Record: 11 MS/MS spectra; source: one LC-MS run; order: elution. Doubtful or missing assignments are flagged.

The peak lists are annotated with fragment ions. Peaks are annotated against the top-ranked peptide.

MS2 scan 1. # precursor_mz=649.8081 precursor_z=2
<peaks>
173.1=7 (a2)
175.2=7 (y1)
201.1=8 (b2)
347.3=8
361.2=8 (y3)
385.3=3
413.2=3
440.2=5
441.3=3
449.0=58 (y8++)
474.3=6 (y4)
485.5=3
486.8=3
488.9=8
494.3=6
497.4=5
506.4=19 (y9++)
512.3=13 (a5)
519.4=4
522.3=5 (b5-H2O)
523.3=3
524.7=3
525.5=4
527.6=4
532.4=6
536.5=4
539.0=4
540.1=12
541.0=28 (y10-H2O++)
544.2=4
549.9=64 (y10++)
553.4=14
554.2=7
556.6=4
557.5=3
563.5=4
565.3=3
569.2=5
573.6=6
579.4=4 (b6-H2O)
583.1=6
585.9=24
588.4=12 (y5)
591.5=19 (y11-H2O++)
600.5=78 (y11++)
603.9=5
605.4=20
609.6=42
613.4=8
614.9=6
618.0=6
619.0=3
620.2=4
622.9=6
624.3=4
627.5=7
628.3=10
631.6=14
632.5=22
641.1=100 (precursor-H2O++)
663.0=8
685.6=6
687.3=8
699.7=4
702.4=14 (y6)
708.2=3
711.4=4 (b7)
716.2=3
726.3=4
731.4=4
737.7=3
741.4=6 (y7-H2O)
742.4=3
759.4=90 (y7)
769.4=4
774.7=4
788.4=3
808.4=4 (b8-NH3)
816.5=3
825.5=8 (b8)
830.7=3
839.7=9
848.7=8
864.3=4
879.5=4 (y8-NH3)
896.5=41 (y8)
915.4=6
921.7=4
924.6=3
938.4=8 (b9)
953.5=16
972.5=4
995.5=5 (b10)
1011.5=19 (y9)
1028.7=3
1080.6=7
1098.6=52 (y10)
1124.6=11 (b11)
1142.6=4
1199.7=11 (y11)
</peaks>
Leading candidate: VTSDHGNNLGER
Estimated probability: 99%
Mass error: +0.4 ppm | Bonds covered: 11 of 11 | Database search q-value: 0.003 | Termini: one end was not made by the enzyme

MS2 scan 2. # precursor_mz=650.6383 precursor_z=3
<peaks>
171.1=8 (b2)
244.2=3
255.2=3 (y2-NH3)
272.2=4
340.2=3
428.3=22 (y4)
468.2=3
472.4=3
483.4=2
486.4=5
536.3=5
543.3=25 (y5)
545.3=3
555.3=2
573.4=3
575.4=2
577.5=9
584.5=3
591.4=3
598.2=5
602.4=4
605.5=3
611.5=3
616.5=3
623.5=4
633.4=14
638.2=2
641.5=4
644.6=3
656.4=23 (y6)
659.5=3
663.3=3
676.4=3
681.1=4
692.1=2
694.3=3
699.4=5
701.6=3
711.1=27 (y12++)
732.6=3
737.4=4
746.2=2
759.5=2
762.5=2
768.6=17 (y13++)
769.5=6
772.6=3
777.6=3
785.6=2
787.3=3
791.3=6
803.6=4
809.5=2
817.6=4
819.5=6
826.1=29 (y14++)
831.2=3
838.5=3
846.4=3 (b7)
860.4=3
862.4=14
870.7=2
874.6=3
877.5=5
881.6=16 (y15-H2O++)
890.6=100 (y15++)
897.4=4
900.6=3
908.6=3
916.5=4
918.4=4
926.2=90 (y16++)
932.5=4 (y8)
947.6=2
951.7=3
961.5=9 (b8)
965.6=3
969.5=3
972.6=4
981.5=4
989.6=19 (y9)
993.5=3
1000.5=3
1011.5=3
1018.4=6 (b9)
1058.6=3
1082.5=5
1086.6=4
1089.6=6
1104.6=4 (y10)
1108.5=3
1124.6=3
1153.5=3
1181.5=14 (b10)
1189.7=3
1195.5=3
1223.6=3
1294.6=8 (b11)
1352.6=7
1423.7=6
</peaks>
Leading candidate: VAEDDC(cam)RN(deam)GYLLDGVPR
Estimated probability: 99%
Mass error: -0.9 ppm | Bonds covered: 12 of 16 | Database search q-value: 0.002

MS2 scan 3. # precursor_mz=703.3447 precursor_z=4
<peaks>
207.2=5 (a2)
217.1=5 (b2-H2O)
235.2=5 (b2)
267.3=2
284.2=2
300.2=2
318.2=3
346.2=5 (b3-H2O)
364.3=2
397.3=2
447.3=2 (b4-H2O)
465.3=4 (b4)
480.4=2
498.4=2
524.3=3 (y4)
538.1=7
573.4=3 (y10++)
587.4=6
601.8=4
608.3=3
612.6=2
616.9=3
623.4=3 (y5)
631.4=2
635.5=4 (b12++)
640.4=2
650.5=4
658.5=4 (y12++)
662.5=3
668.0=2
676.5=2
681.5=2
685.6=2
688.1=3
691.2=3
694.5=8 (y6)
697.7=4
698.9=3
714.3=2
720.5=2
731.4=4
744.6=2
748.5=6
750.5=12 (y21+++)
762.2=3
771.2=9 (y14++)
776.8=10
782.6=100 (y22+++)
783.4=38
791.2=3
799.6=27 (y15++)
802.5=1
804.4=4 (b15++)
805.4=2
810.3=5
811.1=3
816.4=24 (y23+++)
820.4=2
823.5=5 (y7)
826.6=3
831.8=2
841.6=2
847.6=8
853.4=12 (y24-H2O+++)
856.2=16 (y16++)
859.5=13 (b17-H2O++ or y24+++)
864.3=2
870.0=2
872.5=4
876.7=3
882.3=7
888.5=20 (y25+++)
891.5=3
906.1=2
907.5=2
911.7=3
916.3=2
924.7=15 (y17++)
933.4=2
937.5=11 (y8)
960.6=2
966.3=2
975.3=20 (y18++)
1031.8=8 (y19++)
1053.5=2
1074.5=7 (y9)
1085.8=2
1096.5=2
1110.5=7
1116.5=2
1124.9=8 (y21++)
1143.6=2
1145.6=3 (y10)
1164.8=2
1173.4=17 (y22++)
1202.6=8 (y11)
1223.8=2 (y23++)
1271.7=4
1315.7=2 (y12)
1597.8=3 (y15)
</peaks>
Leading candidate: FSETPGEITHLGPQLGAHNEAVYGER as its M+1 isotope
Estimated probability: 99%
Bonds covered: 20 of 25 | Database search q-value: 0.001

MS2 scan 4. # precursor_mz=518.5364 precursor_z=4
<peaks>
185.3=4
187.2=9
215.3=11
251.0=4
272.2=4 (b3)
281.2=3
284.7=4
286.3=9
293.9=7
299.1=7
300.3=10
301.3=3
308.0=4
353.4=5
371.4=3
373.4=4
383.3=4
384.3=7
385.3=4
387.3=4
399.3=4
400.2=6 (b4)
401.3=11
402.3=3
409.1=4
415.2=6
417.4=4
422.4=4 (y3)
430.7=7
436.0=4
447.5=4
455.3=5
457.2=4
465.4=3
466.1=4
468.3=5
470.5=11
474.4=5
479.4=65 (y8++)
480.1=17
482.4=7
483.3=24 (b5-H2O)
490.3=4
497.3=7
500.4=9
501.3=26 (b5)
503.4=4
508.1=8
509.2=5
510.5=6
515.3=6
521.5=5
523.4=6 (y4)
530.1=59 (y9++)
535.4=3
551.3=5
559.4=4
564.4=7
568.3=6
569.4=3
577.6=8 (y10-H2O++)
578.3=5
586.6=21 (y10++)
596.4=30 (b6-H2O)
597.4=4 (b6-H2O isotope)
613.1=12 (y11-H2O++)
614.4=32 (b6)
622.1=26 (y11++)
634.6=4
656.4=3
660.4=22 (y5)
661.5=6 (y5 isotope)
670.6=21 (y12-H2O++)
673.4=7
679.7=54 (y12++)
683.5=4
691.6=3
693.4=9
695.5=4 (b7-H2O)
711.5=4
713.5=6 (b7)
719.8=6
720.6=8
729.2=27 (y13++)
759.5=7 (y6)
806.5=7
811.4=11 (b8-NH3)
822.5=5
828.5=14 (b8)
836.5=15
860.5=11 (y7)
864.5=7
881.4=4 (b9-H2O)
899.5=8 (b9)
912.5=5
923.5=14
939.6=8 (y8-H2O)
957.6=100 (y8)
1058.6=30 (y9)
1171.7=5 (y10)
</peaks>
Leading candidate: VGDQTIVDALTPTVHTFKK as its M+1 isotope
Estimated probability: 99%
Bonds covered: 14 of 18 | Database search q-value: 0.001

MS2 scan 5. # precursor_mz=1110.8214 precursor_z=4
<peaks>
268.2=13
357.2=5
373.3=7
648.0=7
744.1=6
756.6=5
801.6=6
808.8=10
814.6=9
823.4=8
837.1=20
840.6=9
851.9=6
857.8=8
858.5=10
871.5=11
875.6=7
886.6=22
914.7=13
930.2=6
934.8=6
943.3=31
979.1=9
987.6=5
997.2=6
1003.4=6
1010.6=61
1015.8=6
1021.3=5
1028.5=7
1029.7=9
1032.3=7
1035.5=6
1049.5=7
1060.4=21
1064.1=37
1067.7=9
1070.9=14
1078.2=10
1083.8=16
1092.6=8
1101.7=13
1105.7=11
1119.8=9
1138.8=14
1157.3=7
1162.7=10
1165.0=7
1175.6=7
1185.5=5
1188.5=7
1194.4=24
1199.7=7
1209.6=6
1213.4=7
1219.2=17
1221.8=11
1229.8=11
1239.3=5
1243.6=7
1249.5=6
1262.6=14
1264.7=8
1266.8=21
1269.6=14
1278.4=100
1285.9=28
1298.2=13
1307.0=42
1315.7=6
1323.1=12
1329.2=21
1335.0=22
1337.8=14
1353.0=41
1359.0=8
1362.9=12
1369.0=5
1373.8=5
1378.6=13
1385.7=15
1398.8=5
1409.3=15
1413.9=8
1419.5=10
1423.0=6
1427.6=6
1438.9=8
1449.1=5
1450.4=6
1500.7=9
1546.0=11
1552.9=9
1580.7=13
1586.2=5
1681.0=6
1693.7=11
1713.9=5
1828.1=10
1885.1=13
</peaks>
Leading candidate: unidentified

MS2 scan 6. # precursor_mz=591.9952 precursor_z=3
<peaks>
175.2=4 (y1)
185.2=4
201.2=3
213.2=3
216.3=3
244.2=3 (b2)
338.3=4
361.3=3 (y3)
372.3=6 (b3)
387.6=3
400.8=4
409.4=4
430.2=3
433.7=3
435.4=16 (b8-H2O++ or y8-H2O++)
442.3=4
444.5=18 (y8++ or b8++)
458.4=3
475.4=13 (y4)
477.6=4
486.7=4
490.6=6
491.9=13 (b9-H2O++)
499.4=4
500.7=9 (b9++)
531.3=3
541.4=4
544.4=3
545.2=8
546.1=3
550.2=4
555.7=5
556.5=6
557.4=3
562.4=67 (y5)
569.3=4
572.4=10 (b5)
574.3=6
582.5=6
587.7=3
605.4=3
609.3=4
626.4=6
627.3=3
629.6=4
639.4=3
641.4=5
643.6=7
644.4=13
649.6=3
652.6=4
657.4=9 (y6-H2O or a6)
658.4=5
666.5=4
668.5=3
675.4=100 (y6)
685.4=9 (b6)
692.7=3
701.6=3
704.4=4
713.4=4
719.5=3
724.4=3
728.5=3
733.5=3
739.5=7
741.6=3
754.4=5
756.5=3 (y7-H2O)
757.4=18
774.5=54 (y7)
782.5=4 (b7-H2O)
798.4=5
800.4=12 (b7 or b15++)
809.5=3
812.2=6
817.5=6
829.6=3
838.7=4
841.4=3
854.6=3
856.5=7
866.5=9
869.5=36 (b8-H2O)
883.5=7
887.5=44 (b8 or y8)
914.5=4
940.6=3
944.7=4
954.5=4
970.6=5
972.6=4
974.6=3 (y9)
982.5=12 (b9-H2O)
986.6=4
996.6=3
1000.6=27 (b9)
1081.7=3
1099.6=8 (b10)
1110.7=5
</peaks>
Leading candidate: (cam)-SVKEAIDSLVLSNSVR
Estimated probability: 60%
Alternative assignments: SVK(cam)EAIDSLVLSNSVR (5%); other (35%)

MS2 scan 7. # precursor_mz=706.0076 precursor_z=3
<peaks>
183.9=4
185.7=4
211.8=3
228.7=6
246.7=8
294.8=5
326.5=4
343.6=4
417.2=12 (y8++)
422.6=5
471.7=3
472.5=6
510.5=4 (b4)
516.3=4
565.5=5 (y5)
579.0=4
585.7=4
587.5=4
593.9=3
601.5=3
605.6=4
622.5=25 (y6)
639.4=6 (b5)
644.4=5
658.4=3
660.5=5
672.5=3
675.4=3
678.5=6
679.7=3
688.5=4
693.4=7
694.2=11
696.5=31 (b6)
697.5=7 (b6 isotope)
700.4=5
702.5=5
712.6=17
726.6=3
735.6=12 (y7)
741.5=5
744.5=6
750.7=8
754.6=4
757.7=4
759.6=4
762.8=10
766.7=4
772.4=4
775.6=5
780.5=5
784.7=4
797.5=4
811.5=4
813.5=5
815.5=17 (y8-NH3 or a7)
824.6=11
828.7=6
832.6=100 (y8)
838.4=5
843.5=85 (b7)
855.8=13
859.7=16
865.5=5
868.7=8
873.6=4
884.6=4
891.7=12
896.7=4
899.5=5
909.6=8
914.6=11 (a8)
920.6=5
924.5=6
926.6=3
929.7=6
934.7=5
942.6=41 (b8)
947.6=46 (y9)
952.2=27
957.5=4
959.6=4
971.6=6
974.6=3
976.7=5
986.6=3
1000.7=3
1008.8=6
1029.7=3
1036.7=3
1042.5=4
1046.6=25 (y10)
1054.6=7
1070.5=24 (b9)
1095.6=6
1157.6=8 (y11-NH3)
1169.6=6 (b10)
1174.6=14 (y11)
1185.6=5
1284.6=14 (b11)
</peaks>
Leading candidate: H(cam)VTDEGFVQVDPLGGFDAR
Estimated probability: 30%
Alternative assignments: HVTD(cam)EGFVQVDPLGGFDAR (20%); (cam)-HVTDEGFVQVDPLGGFDAR (15%); other (35%)

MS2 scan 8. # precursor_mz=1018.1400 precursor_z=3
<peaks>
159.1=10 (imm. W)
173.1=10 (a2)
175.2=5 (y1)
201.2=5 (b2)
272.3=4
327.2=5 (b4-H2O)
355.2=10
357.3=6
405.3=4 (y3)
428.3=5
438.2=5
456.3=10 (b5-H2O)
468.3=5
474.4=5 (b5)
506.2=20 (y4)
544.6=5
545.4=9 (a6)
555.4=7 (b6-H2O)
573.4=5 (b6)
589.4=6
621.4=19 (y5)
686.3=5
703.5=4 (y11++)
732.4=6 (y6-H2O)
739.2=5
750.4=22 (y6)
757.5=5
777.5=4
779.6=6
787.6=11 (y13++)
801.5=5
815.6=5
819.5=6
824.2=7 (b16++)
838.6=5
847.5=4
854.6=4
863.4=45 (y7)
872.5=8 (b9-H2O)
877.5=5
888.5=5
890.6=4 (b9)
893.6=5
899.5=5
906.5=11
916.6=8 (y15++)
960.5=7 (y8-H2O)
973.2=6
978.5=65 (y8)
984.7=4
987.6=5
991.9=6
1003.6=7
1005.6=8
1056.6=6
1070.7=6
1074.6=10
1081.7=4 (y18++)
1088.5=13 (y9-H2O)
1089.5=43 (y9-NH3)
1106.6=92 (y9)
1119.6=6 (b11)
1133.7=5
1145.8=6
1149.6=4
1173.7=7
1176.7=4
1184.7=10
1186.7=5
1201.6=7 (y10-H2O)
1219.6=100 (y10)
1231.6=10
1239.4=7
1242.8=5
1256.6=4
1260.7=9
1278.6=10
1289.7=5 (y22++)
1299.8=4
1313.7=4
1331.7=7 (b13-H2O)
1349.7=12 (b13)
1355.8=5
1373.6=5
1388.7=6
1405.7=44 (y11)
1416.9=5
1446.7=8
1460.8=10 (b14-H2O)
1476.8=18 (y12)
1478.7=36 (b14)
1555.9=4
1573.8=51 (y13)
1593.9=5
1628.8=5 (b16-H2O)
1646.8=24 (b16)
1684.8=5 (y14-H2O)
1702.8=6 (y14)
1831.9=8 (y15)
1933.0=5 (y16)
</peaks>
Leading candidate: SLGSEVSTEKTTEEPAWLQDLEDTTER as its M+1 isotope
Estimated probability: 90%
Bonds covered: 19 of 26 | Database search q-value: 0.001

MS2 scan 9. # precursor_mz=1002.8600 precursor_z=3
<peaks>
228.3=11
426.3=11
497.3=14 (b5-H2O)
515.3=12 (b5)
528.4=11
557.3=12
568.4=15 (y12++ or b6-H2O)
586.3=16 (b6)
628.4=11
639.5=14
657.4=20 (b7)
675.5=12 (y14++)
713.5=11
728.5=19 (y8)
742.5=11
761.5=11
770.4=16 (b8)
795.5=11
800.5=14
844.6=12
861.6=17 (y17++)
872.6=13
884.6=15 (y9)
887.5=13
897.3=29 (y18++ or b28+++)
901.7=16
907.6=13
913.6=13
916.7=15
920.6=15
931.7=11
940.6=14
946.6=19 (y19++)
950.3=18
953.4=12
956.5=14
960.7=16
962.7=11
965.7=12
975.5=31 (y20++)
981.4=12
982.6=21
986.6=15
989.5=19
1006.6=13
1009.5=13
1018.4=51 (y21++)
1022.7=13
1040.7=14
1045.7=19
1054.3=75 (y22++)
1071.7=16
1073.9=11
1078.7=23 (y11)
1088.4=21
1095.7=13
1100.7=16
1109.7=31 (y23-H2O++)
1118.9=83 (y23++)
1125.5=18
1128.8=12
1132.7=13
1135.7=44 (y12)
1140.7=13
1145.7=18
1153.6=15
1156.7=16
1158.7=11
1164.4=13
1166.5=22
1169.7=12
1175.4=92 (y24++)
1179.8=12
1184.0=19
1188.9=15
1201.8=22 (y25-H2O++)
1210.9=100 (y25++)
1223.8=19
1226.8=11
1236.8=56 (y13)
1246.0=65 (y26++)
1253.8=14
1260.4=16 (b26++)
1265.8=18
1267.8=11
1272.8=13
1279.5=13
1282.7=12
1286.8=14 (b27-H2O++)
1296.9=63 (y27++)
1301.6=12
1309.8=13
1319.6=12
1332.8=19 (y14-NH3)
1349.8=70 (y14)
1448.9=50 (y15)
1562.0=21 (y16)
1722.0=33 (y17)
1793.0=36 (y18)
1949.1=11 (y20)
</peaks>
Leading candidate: ADVQTAALEASGVAC(cam)LVLTGGHRPSGAVLGK as its M+1 isotope
Estimated probability: 90%
Bonds covered: 20 of 30 | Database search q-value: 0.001

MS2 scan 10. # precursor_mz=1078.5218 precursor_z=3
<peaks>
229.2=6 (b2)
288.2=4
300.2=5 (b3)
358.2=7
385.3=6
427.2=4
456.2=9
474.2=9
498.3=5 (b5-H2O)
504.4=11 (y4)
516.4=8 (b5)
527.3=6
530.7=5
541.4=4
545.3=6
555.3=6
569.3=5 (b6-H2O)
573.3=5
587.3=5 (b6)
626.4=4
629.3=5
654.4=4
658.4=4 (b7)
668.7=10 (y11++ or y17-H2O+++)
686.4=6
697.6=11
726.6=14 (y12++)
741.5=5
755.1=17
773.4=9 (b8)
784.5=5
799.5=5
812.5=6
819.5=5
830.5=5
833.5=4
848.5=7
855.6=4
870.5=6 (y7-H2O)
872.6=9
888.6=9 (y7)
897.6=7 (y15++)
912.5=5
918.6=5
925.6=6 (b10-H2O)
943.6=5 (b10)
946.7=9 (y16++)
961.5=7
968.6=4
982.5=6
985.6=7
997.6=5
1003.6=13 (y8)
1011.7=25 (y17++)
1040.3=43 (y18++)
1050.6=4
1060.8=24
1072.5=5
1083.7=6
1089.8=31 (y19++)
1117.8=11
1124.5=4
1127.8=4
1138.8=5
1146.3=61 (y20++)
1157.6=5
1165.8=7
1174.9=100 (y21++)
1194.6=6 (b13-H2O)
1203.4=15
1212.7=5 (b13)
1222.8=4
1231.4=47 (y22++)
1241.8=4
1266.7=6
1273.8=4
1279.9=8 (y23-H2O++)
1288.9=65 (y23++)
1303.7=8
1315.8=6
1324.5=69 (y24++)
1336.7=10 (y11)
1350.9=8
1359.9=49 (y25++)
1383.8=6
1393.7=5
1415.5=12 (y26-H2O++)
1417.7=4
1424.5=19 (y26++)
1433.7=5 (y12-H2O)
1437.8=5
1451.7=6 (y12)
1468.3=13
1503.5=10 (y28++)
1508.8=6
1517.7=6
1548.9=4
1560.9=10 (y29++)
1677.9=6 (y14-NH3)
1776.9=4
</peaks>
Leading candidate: IDASEAADIGLVGEVVAD(cam)DAFDDRIDELSR
Estimated probability: 30%
Alternative assignments: IDASEAADIGLVGEVVADDAFDD(cam)RIDELSR (10%); IDASEAADIGLVGE(cam)VVADDAFDDRIDELSR (10%); IDASEAADIGLVGEVVADD(cam)AFDDRIDELSR (10%); other (40%)

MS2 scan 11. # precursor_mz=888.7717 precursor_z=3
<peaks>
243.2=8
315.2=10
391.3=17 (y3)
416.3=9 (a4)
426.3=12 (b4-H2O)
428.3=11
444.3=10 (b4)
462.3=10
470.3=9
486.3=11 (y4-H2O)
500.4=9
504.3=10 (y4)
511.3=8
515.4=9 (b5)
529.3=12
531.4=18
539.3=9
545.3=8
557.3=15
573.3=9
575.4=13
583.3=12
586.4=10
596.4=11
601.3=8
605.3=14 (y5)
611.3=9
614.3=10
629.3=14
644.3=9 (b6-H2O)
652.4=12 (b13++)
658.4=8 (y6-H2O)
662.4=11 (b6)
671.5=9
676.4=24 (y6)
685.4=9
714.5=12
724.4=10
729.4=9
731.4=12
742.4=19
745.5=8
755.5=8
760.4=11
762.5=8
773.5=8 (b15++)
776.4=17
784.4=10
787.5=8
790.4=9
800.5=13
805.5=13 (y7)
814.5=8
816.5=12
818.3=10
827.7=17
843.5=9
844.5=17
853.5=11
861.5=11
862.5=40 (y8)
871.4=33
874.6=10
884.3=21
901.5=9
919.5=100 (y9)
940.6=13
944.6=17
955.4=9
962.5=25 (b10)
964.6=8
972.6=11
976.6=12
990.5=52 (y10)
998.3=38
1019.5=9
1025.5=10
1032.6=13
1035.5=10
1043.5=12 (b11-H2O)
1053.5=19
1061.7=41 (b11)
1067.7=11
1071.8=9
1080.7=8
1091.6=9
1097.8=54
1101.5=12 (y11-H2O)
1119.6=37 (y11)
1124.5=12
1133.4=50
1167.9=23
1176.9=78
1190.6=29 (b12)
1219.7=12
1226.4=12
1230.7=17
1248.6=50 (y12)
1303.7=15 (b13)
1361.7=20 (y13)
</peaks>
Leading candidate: VTAD(cam)AFTAGAVELIEEAGGEATLSER
Estimated probability: 35%
Alternative assignments: (cam)-VTADAFTAGAVELIEEAGGEATLSER (30%); other (35%)

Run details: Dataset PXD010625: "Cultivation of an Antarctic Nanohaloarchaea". Conditions of this sample: run type: fraction series; organism: Candidatus Nanohaloarchaeum antarcticus with Halorubrum lacusprofundi (enrichment co-culture); material: cells (whole cell protein extract); extract: SDS-PAGE gel slice, in-gel trypsin digest; fraction: gel slice below 52 kDa. Cleavage enzyme: trypsin. The peptides were measured on Orbitrap Fusion Lumos. Fragment m/z values are accurate only to about 0.5.